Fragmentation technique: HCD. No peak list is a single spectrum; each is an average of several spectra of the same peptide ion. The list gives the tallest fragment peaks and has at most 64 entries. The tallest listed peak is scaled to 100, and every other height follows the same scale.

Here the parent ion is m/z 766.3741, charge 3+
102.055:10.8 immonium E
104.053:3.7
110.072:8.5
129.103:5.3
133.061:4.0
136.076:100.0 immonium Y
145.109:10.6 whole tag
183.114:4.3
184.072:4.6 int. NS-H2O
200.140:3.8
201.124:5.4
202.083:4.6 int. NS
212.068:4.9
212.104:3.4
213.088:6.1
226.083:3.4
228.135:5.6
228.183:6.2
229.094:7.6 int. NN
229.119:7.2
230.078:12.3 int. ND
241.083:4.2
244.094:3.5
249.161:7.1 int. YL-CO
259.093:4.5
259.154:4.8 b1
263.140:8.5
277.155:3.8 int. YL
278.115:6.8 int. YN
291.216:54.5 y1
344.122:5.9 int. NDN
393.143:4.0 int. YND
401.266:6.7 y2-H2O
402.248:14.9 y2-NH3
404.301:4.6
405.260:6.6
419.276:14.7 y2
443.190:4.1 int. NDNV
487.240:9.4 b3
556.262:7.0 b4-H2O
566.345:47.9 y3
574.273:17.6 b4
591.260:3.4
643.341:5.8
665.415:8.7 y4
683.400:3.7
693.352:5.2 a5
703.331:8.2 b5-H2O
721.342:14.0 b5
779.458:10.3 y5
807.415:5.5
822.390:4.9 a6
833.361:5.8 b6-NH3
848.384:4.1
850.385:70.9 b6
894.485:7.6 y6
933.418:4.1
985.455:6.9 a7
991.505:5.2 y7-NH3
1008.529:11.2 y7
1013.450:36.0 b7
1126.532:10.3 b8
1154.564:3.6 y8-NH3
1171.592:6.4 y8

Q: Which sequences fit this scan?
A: (itraq4)-NNNSFEYLYNDNVFQK(itraq4) (high)